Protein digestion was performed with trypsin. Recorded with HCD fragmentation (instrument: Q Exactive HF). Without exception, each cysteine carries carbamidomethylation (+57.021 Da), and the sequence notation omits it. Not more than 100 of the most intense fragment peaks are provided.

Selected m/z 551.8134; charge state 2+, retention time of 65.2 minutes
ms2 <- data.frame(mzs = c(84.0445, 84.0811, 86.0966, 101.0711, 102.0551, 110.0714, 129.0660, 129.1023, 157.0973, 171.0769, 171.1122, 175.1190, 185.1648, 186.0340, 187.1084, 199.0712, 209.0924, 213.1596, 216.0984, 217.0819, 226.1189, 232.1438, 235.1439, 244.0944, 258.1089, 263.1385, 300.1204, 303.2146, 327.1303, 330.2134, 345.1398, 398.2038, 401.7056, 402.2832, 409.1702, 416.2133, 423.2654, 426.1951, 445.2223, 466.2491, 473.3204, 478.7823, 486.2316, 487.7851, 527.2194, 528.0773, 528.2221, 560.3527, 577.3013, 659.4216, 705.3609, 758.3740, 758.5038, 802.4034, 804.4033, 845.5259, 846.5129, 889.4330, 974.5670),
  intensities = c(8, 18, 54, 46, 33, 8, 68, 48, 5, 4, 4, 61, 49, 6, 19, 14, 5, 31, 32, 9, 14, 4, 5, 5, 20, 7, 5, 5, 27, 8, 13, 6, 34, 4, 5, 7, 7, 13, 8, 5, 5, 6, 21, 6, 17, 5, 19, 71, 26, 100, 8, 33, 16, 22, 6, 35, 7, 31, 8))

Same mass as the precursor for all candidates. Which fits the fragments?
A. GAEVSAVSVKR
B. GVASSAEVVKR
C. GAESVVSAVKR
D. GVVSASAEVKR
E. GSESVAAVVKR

It's C: GAESVVSAVKR.

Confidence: confident, 99%
Peak labels: imm E-H2O at 84.04 | imm K-NH3 at 84.08 | a2 at 101.07 | imm E at 102.06 | b2 at 129.07 | int. AV at 171.11 | y1 at 175.12 | int. SV at 187.11 | int. ES-H2O at 199.07 | int. ES at 217.08 | b3 at 258.11 | y2 at 303.21 | b4-H2O at 327.13 | y6++ at 330.21 | b4 at 345.14 | y3 at 402.28 | y8++ at 423.27 | b5-H2O at 426.20 | y4 at 473.32 | y9-H2O++ at 478.78 | y9++ at 487.79 | y5 at 560.35 | y6 at 659.42 | y8 at 845.53 | y9 at 974.57